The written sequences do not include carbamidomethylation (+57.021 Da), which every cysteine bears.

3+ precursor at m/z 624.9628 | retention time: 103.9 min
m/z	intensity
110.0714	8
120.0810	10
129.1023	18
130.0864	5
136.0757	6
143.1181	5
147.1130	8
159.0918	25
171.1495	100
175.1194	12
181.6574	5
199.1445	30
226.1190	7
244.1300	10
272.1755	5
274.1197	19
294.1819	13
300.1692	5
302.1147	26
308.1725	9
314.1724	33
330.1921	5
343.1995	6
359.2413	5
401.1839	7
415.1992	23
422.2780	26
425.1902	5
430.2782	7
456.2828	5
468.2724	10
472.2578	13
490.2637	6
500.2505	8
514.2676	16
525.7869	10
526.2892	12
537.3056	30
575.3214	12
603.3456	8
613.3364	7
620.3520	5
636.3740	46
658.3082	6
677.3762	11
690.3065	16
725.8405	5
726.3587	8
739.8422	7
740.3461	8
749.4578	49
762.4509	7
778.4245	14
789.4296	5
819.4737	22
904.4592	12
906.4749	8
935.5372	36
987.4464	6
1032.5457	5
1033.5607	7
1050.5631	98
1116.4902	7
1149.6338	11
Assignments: 175.1194 (y1) | 987.4464 (y7) | 1116.4902 (y8) | 143.1181 (a2) | 110.0714 (immonium H) | 159.0918 (immonium W)
Sequences that fit: {"LGEMVQVESWSHEWR": "60%", "something else": "40%"}
Looks chimeric with: VVDWLVDKFK (2+, m/z 624.85): 147.1130 (y1) | 199.1445 (b2) | 294.1819 (y2) | 314.1724 (b3) | 422.2780 (y3) | 500.2505 (b4) | 537.3056 (y4) | 613.3364 (b5) | 636.3740 (y5) | 749.4578 (y6) | 935.5372 (y7) | 1050.5631 (y8) | 1149.6338 (y9)

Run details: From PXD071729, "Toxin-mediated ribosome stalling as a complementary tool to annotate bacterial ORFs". The sample was taken from Mycobacterium tuberculosis H37Rv. The protease here was trypsin. Acquisition instrument: Orbitrap Eclipse.